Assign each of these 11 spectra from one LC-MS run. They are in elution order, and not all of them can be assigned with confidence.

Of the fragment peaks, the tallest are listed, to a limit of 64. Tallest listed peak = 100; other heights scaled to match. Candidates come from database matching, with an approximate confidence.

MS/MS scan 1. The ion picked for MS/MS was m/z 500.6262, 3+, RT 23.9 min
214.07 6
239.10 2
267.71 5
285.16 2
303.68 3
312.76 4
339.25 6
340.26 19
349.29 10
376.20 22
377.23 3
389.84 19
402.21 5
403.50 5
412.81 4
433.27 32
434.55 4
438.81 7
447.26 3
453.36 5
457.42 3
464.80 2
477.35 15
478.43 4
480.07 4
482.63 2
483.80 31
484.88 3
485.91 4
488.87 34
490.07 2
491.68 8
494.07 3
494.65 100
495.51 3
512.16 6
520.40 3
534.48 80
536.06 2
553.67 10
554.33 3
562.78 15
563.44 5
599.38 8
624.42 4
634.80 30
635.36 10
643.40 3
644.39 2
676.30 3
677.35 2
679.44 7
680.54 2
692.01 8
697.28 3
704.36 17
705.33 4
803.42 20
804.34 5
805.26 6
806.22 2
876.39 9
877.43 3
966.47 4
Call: [TMT6plex]-YPVDVYTGK[TMT6plex]
Estimated confidence: almost certain
Bond coverage: 5 of 8
Source protein: Protein YiiM (yiiM, P32157)
Order taken from the database: Y1-D4
Annotation:
214.07 6 ?
239.10 2 ?
267.71 5 ?
285.16 2 ?
303.68 3 ?
312.76 4 ?
339.25 6 ?
340.26 19 y4-H2O++
349.29 10 y4++
376.20 22 y1
377.23 3 y1 isotope
389.84 19 y5-H2O++
402.21 5 b5++
403.50 5 ?
412.81 4 ?
433.27 32 y2
434.55 4 ?
438.81 7 ?
447.26 3 ?
453.36 5 ?
457.42 3 ?
464.80 2 ?
477.35 15 ?
478.43 4 ?
480.07 4 ?
482.63 2 ?
483.80 31 b6++
484.88 3 ?
485.91 4 ?
488.87 34 ?
490.07 2 ?
491.68 8 ?
494.07 3 ?
494.65 100 parent-H2O+++
495.51 3 ?
512.16 6 ?
520.40 3 ?
534.48 80 b7++
536.06 2 ?
553.67 10 ?
554.33 3 ?
562.78 15 b8++
563.44 5 ?
599.38 8 ?
624.42 4 ?
634.80 30 ?
635.36 10 ?
643.40 3 ?
644.39 2 ?
676.30 3 ?
677.35 2 ?
679.44 7 ?
680.54 2 ?
692.01 8 ?
697.28 3 ?
704.36 17 b4
705.33 4 b4 isotope
803.42 20 b5
804.34 5 b5 isotope
805.26 6 ?
806.22 2 ?
876.39 9 ?
877.43 3 ?
966.47 4 b6

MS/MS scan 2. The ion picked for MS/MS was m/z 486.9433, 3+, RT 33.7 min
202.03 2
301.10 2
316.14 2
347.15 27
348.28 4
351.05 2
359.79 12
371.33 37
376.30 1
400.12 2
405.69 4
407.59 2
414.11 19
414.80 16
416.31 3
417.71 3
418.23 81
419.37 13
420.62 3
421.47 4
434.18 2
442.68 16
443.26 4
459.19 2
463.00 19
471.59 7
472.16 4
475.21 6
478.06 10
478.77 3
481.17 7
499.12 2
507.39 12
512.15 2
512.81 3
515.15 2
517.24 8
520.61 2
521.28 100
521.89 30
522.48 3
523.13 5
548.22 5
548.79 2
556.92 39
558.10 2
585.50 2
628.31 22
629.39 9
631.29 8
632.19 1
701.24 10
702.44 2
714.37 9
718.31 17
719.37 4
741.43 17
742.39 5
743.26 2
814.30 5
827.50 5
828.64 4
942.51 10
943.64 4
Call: [TMT6plex]-AVDLISNVAGDR
Estimated confidence: almost certain
Bond coverage: 8 of 11
Source protein: Peptidase B (pepB, P37095)
Order taken from the database: V2-L4, D11-R12
Annotation:
202.03 2 ?
301.10 2 b1
316.14 2 ?
347.15 27 y3
348.28 4 ?
351.05 2 ?
359.79 12 y7++
371.33 37 b5++
376.30 1 ?
400.12 2 ?
405.69 4 b6-H2O++
407.59 2 ?
414.11 19 ?
414.80 16 b6++
416.31 3 y8++
417.71 3 ?
418.23 81 y4
419.37 13 y4 isotope
420.62 3 ?
421.47 4 ?
434.18 2 ?
442.68 16 ?
443.26 4 ?
459.19 2 ?
463.00 19 b7-H2O++
471.59 7 ?
472.16 4 ?
475.21 6 ?
478.06 10 ?
478.77 3 ?
481.17 7 ?
499.12 2 ?
507.39 12 ?
512.15 2 ?
512.81 3 ?
515.15 2 ?
517.24 8 y5
520.61 2 ?
521.28 100 b8++
521.89 30 ?
522.48 3 ?
523.13 5 ?
548.22 5 ?
548.79 2 ?
556.92 39 b9++
558.10 2 ?
585.50 2 b10++
628.31 22 b4
629.39 9 b4 isotope
631.29 8 y6
632.19 1 y6 isotope
701.24 10 y7-NH3
702.44 2 y7-NH3 isotope
714.37 9 ?
718.31 17 y7
719.37 4 y7 isotope
741.43 17 b5
742.39 5 b5 isotope
743.26 2 ?
814.30 5 ?
827.50 5 ?
828.64 4 ?
942.51 10 b7
943.64 4 b7 isotope

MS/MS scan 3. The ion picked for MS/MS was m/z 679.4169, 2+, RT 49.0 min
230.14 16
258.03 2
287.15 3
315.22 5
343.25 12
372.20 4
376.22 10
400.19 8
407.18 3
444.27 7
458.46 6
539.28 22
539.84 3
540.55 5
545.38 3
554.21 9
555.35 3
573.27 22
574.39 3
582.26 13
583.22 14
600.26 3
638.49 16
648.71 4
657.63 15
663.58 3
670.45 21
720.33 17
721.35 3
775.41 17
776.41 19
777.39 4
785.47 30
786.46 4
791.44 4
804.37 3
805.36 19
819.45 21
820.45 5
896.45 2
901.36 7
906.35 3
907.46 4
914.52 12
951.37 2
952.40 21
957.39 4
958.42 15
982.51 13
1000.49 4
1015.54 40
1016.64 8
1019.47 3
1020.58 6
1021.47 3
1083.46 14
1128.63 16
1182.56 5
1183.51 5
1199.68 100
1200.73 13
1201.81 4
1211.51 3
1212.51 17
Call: [TMT6plex]-LTEFVYK[TMT6plex]
Estimated confidence: almost certain
Bond coverage: 6 of 6
Source protein: NADP-dependent malic enzyme (maeB, P76558)
Order taken from the database: none
Annotation:
230.14 16 ?
258.03 2 ?
287.15 3 ?
315.22 5 a1
343.25 12 b1
372.20 4 ?
376.22 10 y1
400.19 8 ?
407.18 3 ?
444.27 7 b2
458.46 6 ?
539.28 22 y2
539.84 3 ?
540.55 5 ?
545.38 3 a3
554.21 9 ?
555.35 3 ?
573.27 22 b3
574.39 3 b3 isotope
582.26 13 ?
583.22 14 ?
600.26 3 ?
638.49 16 y3
648.71 4 ?
657.63 15 ?
663.58 3 ?
670.45 21 parent-H2O++
720.33 17 b4
721.35 3 b4 isotope
775.41 17 ?
776.41 19 ?
777.39 4 ?
785.47 30 y4
786.46 4 y4 isotope
791.44 4 a5
804.37 3 ?
805.36 19 ?
819.45 21 b5
820.45 5 b5 isotope
896.45 2 y5-H2O
901.36 7 ?
906.35 3 ?
907.46 4 ?
914.52 12 y5
951.37 2 ?
952.40 21 ?
957.39 4 ?
958.42 15 ?
982.51 13 b6
1000.49 4 ?
1015.54 40 y6
1016.64 8 y6 isotope
1019.47 3 ?
1020.58 6 ?
1021.47 3 ?
1083.46 14 ?
1128.63 16 ?
1182.56 5 ?
1183.51 5 ?
1199.68 100 ?
1200.73 13 ?
1201.81 4 ?
1211.51 3 ?
1212.51 17 ?

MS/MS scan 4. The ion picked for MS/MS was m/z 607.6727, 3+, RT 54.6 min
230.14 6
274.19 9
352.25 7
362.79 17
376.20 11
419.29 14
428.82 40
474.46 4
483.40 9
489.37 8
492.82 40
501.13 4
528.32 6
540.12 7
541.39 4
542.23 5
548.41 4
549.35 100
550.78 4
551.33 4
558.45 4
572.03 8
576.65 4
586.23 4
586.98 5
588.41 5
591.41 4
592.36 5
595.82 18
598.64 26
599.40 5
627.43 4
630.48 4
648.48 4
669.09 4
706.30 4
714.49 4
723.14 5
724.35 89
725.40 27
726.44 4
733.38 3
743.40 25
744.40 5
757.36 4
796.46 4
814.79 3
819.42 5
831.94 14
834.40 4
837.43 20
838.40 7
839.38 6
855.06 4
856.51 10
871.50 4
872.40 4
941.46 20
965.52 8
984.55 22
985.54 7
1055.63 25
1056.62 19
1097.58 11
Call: [TMT6plex]-LAAEELQLPTSTYR
Estimated confidence: highly likely
Bond coverage: 6 of 13
Source protein: Formate-dependent phosphoribosylglycinamide formyltransferase (purT, Q8XCJ9)
Order taken from the database: L1-E5, S11-R14
Annotation:
230.14 6 ?
274.19 9 ?
352.25 7 ?
362.79 17 y6++
376.20 11 ?
419.29 14 y7++
428.82 40 b6++
474.46 4 ?
483.40 9 y8++
489.37 8 ?
492.82 40 b7++
501.13 4 ?
528.32 6 ?
540.12 7 ?
541.39 4 ?
542.23 5 ?
548.41 4 ?
549.35 100 b8++
550.78 4 ?
551.33 4 ?
558.45 4 ?
572.03 8 ?
576.65 4 ?
586.23 4 ?
586.98 5 ?
588.41 5 ?
591.41 4 ?
592.36 5 ?
595.82 18 ?
598.64 26 ?
599.40 5 ?
627.43 4 y5
630.48 4 ?
648.48 4 b10++
669.09 4 ?
706.30 4 y6-H2O
714.49 4 ?
723.14 5 ?
724.35 89 y6
725.40 27 ?
726.44 4 ?
733.38 3 ?
743.40 25 b5
744.40 5 b5 isotope
757.36 4 ?
796.46 4 ?
814.79 3 ?
819.42 5 y7-H2O
831.94 14 ?
834.40 4 ?
837.43 20 y7
838.40 7 ?
839.38 6 ?
855.06 4 ?
856.51 10 b6
871.50 4 ?
872.40 4 ?
941.46 20 ?
965.52 8 y8
984.55 22 b7
985.54 7 b7 isotope
1055.63 25 ?
1056.62 19 ?
1097.58 11 b8

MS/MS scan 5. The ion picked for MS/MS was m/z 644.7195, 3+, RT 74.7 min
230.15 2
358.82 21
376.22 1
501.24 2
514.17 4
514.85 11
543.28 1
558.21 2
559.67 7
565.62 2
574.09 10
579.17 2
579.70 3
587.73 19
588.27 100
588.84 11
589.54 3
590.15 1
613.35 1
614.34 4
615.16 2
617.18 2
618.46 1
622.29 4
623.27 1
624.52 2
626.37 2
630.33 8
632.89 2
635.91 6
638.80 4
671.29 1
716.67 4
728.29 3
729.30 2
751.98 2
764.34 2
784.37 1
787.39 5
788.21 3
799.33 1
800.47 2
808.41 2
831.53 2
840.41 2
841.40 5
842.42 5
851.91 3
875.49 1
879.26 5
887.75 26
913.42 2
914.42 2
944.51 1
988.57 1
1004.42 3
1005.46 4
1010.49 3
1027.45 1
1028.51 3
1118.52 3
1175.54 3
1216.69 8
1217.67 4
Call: [TMT6plex]-SLAIC[Carbamidomethyl]TLLDK[TMT6plex]PSR
Estimated confidence: highly likely
Bond coverage: 9 of 12
Source protein: Hypoxanthine phosphoribosyltransferase (hpt, P0A9M2)
Order taken from the database: S1-L2, P11-R13
Annotation:
230.15 2 ?
358.82 21 y4++
376.22 1 ?
501.24 2 b3
514.17 4 ?
514.85 11 ?
543.28 1 ?
558.21 2 ?
559.67 7 ?
565.62 2 ?
574.09 10 ?
579.17 2 ?
579.70 3 y8++
587.73 19 ?
588.27 100 ?
588.84 11 ?
589.54 3 ?
590.15 1 ?
613.35 1 ?
614.34 4 b4
615.16 2 b4 isotope
617.18 2 ?
618.46 1 ?
622.29 4 ?
623.27 1 ?
624.52 2 ?
626.37 2 ?
630.33 8 ?
632.89 2 ?
635.91 6 ?
638.80 4 parent-H2O+++
671.29 1 ?
716.67 4 ?
728.29 3 ?
729.30 2 ?
751.98 2 y11++
764.34 2 ?
784.37 1 ?
787.39 5 b10++
788.21 3 ?
799.33 1 ?
800.47 2 ?
808.41 2 ?
831.53 2 y5
840.41 2 ?
841.40 5 ?
842.42 5 ?
851.91 3 ?
875.49 1 b6
879.26 5 ?
887.75 26 ?
913.42 2 ?
914.42 2 ?
944.51 1 ?
988.57 1 b7
1004.42 3 ?
1005.46 4 ?
1010.49 3 ?
1027.45 1 ?
1028.51 3 ?
1118.52 3 ?
1175.54 3 ?
1216.69 8 b9
1217.67 4 b9 isotope

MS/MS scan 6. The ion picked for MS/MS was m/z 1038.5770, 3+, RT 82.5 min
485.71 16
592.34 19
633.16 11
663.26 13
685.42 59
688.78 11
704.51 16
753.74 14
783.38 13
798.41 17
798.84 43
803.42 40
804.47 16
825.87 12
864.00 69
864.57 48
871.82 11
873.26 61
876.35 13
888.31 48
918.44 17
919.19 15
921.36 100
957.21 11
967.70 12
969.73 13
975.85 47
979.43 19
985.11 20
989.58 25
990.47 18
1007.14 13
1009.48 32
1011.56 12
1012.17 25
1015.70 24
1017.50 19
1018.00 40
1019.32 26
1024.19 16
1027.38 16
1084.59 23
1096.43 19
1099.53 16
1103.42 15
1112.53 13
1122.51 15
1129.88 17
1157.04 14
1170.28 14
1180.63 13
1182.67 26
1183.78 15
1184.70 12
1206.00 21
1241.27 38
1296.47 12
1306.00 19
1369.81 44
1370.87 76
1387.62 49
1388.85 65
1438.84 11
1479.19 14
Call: [TMT6plex]-SEK[TMT6plex]PAIVGEPEMPSTIADVAQEK[TMT6plex]
Estimated confidence: highly likely
Bond coverage: 8 of 22
Source protein: Dihydrofolate synthase/folylpolyglutamate synthase (folC, P08192)
Order taken from the database: S1-I6, G8-E9, P10-E11, P13-I16, D18-A20, Q21-K23
Annotation:
485.71 16 ?
592.34 19 b7++
633.16 11 ?
663.26 13 ?
685.42 59 b9++
688.78 11 ?
704.51 16 ?
753.74 14 ?
783.38 13 ?
798.41 17 ?
798.84 43 b11++
803.42 40 y5 or b3
804.47 16 ?
825.87 12 ?
864.00 69 b12++
864.57 48 ?
871.82 11 ?
873.26 61 y14++
876.35 13 ?
888.31 48 ?
918.44 17 y6
919.19 15 ?
921.36 100 ?
957.21 11 ?
967.70 12 ?
969.73 13 ?
975.85 47 ?
979.43 19 ?
985.11 20 ?
989.58 25 y7
990.47 18 y7 isotope
1007.14 13 ?
1009.48 32 ?
1011.56 12 ?
1012.17 25 ?
1015.70 24 y17++
1017.50 19 ?
1018.00 40 ?
1019.32 26 ?
1024.19 16 ?
1027.38 16 ?
1084.59 23 b6
1096.43 19 ?
1099.53 16 ?
1103.42 15 ?
1112.53 13 ?
1122.51 15 ?
1129.88 17 ?
1157.04 14 ?
1170.28 14 ?
1180.63 13 ?
1182.67 26 ?
1183.78 15 ?
1184.70 12 ?
1206.00 21 ?
1241.27 38 b20++
1296.47 12 ?
1306.00 19 ?
1369.81 44 b22++ or b9
1370.87 76 ?
1387.62 49 y11
1388.85 65 ?
1438.84 11 a10
1479.19 14 ?

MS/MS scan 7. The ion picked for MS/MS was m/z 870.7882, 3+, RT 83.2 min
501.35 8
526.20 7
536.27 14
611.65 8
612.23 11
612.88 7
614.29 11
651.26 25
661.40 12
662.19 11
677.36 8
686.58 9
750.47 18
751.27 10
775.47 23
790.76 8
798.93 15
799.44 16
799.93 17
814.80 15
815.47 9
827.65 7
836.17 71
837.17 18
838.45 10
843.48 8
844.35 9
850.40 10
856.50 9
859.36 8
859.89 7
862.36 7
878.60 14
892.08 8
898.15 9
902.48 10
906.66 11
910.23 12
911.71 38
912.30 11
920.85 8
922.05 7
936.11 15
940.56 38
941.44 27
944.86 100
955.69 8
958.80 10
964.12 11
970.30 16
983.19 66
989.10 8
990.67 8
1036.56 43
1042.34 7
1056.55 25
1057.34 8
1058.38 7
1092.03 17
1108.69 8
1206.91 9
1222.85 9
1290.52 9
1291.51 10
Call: [TMT6plex]-HAGQVAFPGGAVDDTDASAIAAALR
Estimated confidence: highly likely
Bond coverage: 7 of 24
Source protein: Uncharacterized Nudix hydrolase NudL (nudL, P43337)
Order taken from the database: H1-V5, A6-F7, P8-A11, D13-D16, A17-A19, A21-R25
Annotation:
501.35 8 y5
526.20 7 ?
536.27 14 ?
611.65 8 ?
612.23 11 ?
612.88 7 ?
614.29 11 y6
651.26 25 ?
661.40 12 b12++
662.19 11 ?
677.36 8 ?
686.58 9 ?
750.47 18 ?
751.27 10 ?
775.47 23 b6-H2O
790.76 8 ?
798.93 15 ?
799.44 16 ?
799.93 17 ?
814.80 15 ?
815.47 9 ?
827.65 7 ?
836.17 71 y18++
837.17 18 ?
838.45 10 ?
843.48 8 y9
844.35 9 ?
850.40 10 ?
856.50 9 ?
859.36 8 ?
859.89 7 ?
862.36 7 ?
878.60 14 ?
892.08 8 ?
898.15 9 ?
902.48 10 ?
906.66 11 ?
910.23 12 ?
911.71 38 ?
912.30 11 ?
920.85 8 ?
922.05 7 ?
936.11 15 ?
940.56 38 b7
941.44 27 b7 isotope
944.86 100 y20++
955.69 8 ?
958.80 10 ?
964.12 11 ?
970.30 16 ?
983.19 66 ?
989.10 8 ?
990.67 8 ?
1036.56 43 ?
1042.34 7 ?
1056.55 25 ?
1057.34 8 ?
1058.38 7 ?
1092.03 17 ?
1108.69 8 ?
1206.91 9 ?
1222.85 9 b11
1290.52 9 ?
1291.51 10 ?

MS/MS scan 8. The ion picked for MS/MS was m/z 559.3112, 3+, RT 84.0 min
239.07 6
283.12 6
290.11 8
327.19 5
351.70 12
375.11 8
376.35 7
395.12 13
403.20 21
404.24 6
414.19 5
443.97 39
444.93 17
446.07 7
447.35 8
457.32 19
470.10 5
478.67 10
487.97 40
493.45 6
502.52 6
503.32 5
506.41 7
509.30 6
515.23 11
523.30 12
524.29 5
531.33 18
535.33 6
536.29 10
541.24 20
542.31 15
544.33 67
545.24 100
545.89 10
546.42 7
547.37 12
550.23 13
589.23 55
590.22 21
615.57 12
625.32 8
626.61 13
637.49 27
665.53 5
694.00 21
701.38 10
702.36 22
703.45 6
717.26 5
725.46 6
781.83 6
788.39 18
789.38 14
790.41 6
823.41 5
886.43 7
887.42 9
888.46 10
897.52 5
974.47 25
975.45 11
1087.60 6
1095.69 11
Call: [TMT6plex]-QVPFSGEIWIDR
Estimated confidence: almost certain
Bond coverage: 7 of 11
Source protein: Glutamine--tRNA ligase (glnS, Q8X9H8)
Order taken from the database: Q1-V2, P3-F4, G6-E7, D11-R12
Annotation:
239.07 6 ?
283.12 6 ?
290.11 8 y2
327.19 5 ?
351.70 12 y5++ or b4++
375.11 8 ?
376.35 7 ?
395.12 13 ?
403.20 21 y3
404.24 6 y3 isotope
414.19 5 b6-H2O++
443.97 39 ?
444.93 17 ?
446.07 7 ?
447.35 8 ?
457.32 19 b2
470.10 5 ?
478.67 10 ?
487.97 40 b7++
493.45 6 ?
502.52 6 ?
503.32 5 ?
506.41 7 ?
509.30 6 ?
515.23 11 ?
523.30 12 ?
524.29 5 ?
531.33 18 ?
535.33 6 b8-H2O++
536.29 10 b3-H2O
541.24 20 ?
542.31 15 ?
544.33 67 b8++
545.24 100 ?
545.89 10 ?
546.42 7 ?
547.37 12 ?
550.23 13 ?
589.23 55 y4
590.22 21 y4 isotope
615.57 12 ?
625.32 8 ?
626.61 13 ?
637.49 27 b9++
665.53 5 ?
694.00 21 b10++
701.38 10 b4
702.36 22 y5
703.45 6 y5 isotope
717.26 5 ?
725.46 6 ?
781.83 6 ?
788.39 18 b5
789.38 14 ?
790.41 6 ?
823.41 5 ?
886.43 7 ?
887.42 9 ?
888.46 10 y7
897.52 5 ?
974.47 25 b7
975.45 11 ?
1087.60 6 b8
1095.69 11 ?

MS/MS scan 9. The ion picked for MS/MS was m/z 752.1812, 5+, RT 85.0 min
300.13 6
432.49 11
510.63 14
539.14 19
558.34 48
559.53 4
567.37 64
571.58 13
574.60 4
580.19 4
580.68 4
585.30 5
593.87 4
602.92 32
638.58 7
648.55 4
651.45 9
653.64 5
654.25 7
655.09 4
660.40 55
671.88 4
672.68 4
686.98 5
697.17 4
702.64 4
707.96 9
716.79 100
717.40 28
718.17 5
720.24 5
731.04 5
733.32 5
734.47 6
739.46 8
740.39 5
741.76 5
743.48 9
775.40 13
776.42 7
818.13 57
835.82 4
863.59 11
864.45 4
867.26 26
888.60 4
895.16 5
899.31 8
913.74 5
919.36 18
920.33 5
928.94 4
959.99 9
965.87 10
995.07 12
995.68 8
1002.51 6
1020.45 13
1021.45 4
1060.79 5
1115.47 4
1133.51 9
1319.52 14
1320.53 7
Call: [TMT6plex]-SNNTEPTWFPDSQNLAFTSDQAGRPQVYK[TMT6plex]
Estimated confidence: highly likely
Bond coverage: 5 of 28
Source protein: Tol-Pal system protein TolB (tolB, P0A857)
Order taken from the database: S1-E5, P6-F9, P10-T18, S19-G23, P25-K29
Annotation:
300.13 6 ?
432.49 11 y5++
510.63 14 y6++
539.14 19 y7++ or y2
558.34 48 ?
559.53 4 ?
567.37 64 ?
571.58 13 ?
574.60 4 ?
580.19 4 ?
580.68 4 ?
585.30 5 ?
593.87 4 ?
602.92 32 ?
638.58 7 ?
648.55 4 ?
651.45 9 ?
653.64 5 ?
654.25 7 ?
655.09 4 ?
660.40 55 ?
671.88 4 ?
672.68 4 ?
686.98 5 ?
697.17 4 ?
702.64 4 ?
707.96 9 ?
716.79 100 ?
717.40 28 ?
718.17 5 ?
720.24 5 ?
731.04 5 ?
733.32 5 ?
734.47 6 ?
739.46 8 y11++
740.39 5 ?
741.76 5 ?
743.48 9 ?
775.40 13 b5
776.42 7 b5 isotope
818.13 57 y20+++
835.82 4 ?
863.59 11 y5
864.45 4 y5 isotope
867.26 26 ?
888.60 4 ?
895.16 5 ?
899.31 8 ?
913.74 5 ?
919.36 18 ?
920.33 5 ?
928.94 4 ?
959.99 9 ?
965.87 10 ?
995.07 12 y24+++
995.68 8 ?
1002.51 6 ?
1020.45 13 ?
1021.45 4 ?
1060.79 5 ?
1115.47 4 ?
1133.51 9 ?
1319.52 14 ?
1320.53 7 ?

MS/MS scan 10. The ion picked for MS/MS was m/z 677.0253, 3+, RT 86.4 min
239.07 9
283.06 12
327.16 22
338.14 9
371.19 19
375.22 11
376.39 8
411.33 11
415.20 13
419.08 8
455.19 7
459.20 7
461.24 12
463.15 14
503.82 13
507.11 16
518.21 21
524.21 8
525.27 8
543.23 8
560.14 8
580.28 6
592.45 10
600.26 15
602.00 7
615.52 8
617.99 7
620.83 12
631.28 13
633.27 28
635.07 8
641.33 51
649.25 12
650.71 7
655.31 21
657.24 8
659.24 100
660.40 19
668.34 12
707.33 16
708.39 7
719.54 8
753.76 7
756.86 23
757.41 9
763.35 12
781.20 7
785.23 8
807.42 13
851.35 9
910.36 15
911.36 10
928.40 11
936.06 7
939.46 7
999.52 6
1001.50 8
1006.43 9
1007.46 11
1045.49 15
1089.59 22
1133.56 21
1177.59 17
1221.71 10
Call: [TMT6plex]-ADQYLDALEQEIVHR
Estimated confidence: highly likely
Bond coverage: 9 of 14
Source protein: Oxygen-independent coproporphyrinogen III oxidase (hemN, P32131)
Order taken from the database: A1-D2, Q3-Y4, L5-A7, V13-H14
Annotation:
239.07 9 ?
283.06 12 ?
327.16 22 y5++
338.14 9 ?
371.19 19 ?
375.22 11 ?
376.39 8 ?
411.33 11 y3
415.20 13 ?
419.08 8 ?
455.19 7 ?
459.20 7 ?
461.24 12 ?
463.15 14 ?
503.82 13 ?
507.11 16 ?
518.21 21 ?
524.21 8 y4
525.27 8 ?
543.23 8 ?
560.14 8 ?
580.28 6 ?
592.45 10 ?
600.26 15 ?
602.00 7 ?
615.52 8 ?
617.99 7 ?
620.83 12 ?
631.28 13 ?
633.27 28 ?
635.07 8 ?
641.33 51 ?
649.25 12 ?
650.71 7 ?
655.31 21 ?
657.24 8 ?
659.24 100 ?
660.40 19 ?
668.34 12 ?
707.33 16 b4
708.39 7 b4 isotope
719.54 8 ?
753.76 7 b11++
756.86 23 ?
757.41 9 ?
763.35 12 y6-H2O
781.20 7 y6
785.23 8 ?
807.42 13 y13++
851.35 9 ?
910.36 15 y7
911.36 10 y7 isotope
928.40 11 b14++
936.06 7 ?
939.46 7 ?
999.52 6 ?
1001.50 8 ?
1006.43 9 b7
1007.46 11 ?
1045.49 15 ?
1089.59 22 ?
1133.56 21 ?
1177.59 17 ?
1221.71 10 ?

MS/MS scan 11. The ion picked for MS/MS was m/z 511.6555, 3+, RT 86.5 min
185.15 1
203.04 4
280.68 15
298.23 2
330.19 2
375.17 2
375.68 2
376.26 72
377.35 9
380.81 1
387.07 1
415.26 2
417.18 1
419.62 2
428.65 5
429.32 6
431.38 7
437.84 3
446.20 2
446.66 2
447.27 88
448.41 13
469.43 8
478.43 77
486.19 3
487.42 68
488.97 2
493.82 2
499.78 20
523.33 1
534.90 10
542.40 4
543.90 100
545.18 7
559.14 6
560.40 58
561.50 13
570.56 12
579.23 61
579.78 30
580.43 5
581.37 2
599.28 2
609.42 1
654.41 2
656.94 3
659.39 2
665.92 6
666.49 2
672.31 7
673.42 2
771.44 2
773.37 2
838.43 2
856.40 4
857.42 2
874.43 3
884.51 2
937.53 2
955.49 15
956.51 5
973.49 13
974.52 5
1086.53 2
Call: [TMT6plex]-SSVGLTQALAK[TMT6plex]
Estimated confidence: about even
Alternatives: [TMT6plex]-SSVGLTQAALK[TMT6plex] (less likely)
These differ by one swap of neighbours.
Annotation under the best match:
185.15 1 ?
203.04 4 ?
280.68 15 y3++ or b4++
298.23 2 ?
330.19 2 ?
375.17 2 ?
375.68 2 ?
376.26 72 y1
377.35 9 y1 isotope
380.81 1 ?
387.07 1 ?
415.26 2 ?
417.18 1 ?
419.62 2 ?
428.65 5 ?
429.32 6 y2-H2O
431.38 7 ?
437.84 3 ?
446.20 2 ?
446.66 2 ?
447.27 88 y2
448.41 13 y2 isotope
469.43 8 ?
478.43 77 b8-H2O++ or y7-H2O++
486.19 3 ?
487.42 68 y7++ or b8++
488.97 2 ?
493.82 2 ?
499.78 20 ?
523.33 1 ?
534.90 10 b9-H2O++
542.40 4 ?
543.90 100 b9++
545.18 7 ?
559.14 6 ?
560.40 58 y3
561.50 13 y3 isotope
570.56 12 b10-H2O++
579.23 61 b10++
579.78 30 ?
580.43 5 ?
581.37 2 ?
599.28 2 ?
609.42 1 ?
654.41 2 ?
656.94 3 ?
659.39 2 ?
665.92 6 ?
666.49 2 ?
672.31 7 ?
673.42 2 ?
771.44 2 ?
773.37 2 ?
838.43 2 ?
856.40 4 ?
857.42 2 ?
874.43 3 ?
884.51 2 b7-H2O
937.53 2 ?
955.49 15 b8-H2O
956.51 5 ?
973.49 13 b8
974.52 5 b8 isotope
1086.53 2 ?

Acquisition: Derived from Escherichia coli. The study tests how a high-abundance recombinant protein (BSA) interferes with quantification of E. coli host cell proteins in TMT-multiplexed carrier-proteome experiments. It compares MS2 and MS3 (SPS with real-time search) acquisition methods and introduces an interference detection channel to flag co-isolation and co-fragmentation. Experimental condition: strain: DH5-alpha; material: cell lysate digest; medium: LB broth. The digesting enzyme was trypsin. The mass spectrometer used was Orbitrap Fusion, with CID as the fragmentation method. Fragment m/z values are accurate only to about 0.5.